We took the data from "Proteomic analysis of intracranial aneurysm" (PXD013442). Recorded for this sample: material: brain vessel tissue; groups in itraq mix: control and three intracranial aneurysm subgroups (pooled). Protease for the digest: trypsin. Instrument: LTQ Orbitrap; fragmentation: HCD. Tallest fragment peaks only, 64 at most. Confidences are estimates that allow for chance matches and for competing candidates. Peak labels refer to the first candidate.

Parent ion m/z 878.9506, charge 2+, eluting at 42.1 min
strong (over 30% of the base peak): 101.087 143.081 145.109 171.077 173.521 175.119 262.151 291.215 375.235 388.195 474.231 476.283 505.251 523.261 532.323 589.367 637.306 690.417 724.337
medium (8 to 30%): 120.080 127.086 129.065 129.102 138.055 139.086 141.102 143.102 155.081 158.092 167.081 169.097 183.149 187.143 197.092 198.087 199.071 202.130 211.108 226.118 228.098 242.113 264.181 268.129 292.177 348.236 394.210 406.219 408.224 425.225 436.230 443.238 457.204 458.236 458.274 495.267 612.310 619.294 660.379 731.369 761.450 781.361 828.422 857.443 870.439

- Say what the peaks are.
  {"immonium F": 120.080, "whole tag": 145.109, "y1-17": 158.092, "y1": 175.119, "y2": 262.151, "a1": 264.181, "b1": 292.177, "y3": 375.235, "b3": 436.230, "y4-18": 458.274, "y4": 476.283, "a4": 495.267, "b4-18": 505.251, "b4": 523.261, "y5": 589.367, "b5-18": 619.294, "b5": 637.306, "y6": 690.417, "b6": 724.337, "y7": 761.450, "b7": 781.361, "parent-17^2": 870.439}

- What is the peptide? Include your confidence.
  1. [+144.1021]-FSGSNSGNTATLTISR | 0.99

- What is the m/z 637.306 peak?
  m/z: 637.306 | Ion: b5 | Description: the first 5 residues (FSGSN), charge 1+

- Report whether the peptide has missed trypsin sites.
  None were missed.

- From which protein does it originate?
  Immunoglobulin lambda variable 3-9 (IGLV3-9, A0A075B6K5), residues 80 to 95 (shared; other genes: 1).